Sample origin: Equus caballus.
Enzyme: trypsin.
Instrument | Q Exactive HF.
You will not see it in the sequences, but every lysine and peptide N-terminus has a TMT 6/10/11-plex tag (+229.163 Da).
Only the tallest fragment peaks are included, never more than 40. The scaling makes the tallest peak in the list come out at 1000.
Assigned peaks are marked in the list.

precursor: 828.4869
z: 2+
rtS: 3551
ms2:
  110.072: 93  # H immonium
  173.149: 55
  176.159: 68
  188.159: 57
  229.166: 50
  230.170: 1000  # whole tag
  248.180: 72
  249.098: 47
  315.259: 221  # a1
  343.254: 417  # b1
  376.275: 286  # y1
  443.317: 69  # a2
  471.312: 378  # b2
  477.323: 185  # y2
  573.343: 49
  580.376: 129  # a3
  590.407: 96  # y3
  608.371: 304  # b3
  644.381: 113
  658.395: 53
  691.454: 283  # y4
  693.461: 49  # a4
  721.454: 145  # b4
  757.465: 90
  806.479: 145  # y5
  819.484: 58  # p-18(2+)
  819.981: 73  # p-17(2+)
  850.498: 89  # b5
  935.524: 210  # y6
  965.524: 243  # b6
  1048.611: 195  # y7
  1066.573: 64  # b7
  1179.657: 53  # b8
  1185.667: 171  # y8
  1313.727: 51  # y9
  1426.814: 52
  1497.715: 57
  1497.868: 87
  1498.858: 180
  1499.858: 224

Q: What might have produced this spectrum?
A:
1) LQHLEDTLTK (near certain)

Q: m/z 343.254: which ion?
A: The ion b1 gives the peak at m/z 343.254; it corresponds to the first residue (L), charge 1+.